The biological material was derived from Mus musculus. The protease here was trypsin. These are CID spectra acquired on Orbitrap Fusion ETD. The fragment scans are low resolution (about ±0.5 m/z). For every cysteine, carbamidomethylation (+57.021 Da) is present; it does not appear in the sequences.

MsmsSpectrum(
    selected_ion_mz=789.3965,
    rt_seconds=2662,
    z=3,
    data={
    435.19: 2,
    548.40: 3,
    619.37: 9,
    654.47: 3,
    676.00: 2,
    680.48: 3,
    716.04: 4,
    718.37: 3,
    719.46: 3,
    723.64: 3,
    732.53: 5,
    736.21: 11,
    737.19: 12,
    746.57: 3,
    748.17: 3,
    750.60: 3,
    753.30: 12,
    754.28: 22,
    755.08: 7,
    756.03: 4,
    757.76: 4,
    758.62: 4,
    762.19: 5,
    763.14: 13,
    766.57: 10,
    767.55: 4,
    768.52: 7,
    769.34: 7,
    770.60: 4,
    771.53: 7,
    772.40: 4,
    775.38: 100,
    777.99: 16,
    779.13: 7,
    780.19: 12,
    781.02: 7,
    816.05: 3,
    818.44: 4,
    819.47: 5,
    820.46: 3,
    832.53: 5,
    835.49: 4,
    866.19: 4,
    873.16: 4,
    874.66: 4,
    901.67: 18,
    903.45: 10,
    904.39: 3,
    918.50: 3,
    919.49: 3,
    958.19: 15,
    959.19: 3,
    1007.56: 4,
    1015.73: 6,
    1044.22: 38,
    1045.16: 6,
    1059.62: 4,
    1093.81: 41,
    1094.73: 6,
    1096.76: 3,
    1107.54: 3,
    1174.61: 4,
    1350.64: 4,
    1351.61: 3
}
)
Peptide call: [+43.0058]-HVGDLGNVTAGKDGVANVSIEDR - highly likely
Elemental formula: C97H160N32O37; Monoisotopic mass: 2365.1622 Da; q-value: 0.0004; Source protein: Superoxide dismutase [Cu-Zn] (Sod1, P08228); Species: Mus musculus; Neutral mass: 2365.168 Da; Order taken from the database: G11-D13, G14-V15, N17-V18, S19-D22
Marked peaks: 619.37 y5, 654.47 b13(2+), 680.48 y13(2+), 716.04 y14(2+), 732.53 b15(2+), 736.21 b7, 766.57 y15(2+), 832.53 y7, 835.49 b8, 873.16 y17(2+), 874.66 b18(2+), 901.67 y18(2+), 903.45 y8, 904.39 y8 13C, 958.19 y19(2+), 1007.56 b10, 1015.73 y20(2+), 1044.22 y21(2+), 1059.62 y10, 1093.81 y22(2+), 1096.76 b22(2+)